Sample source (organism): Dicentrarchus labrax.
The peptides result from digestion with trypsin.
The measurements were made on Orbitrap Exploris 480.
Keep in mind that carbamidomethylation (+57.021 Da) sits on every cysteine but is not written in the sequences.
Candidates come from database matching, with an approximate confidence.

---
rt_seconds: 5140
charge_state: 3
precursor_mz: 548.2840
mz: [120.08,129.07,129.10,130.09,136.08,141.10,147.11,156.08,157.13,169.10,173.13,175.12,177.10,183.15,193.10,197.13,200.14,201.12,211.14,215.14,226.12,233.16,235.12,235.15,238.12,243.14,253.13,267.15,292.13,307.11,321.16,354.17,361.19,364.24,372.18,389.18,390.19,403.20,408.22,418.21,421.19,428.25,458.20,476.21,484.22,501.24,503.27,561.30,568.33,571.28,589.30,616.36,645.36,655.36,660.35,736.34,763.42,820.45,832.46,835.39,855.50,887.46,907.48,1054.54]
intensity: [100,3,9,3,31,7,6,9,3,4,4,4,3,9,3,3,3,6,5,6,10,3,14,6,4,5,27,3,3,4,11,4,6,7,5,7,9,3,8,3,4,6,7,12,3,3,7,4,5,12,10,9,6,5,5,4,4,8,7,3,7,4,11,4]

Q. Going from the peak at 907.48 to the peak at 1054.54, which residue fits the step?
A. Observed difference: 147.06. Matching residue: phenylalanine (F). Residue mass: 147.07.

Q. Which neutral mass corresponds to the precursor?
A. 1641.830 Da [(m/z − 1.00728) × 3].

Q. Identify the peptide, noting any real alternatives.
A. PAGYSIFSGFLLHPH
Confidence: 99%

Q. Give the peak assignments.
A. {"y1": 156.08, "y2": 253.13, "y3": 390.19, "y4": 503.27, "y5": 616.36, "y6": 763.42, "y7": 820.45, "y8": 907.48, "y9": 1054.54, "b2": 169.10, "b3": 226.12, "b4": 389.18, "b5": 476.21, "b6": 589.30, "y2-H2O": 235.12, "y3-H2O": 372.18, "b5-H2O": 458.20, "b6-H2O": 571.28, "a2": 141.10, "a6": 561.30, "int AG": 129.07, "int SI-CO": 173.13, "int SI": 201.12, "int AGY": 292.13, "int LLH": 364.24, "Imm-F": 120.08, "Imm-Y": 136.08}

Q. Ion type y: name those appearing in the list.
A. y1, y2, y3, y4, y5, y6, y7, y8 and y9.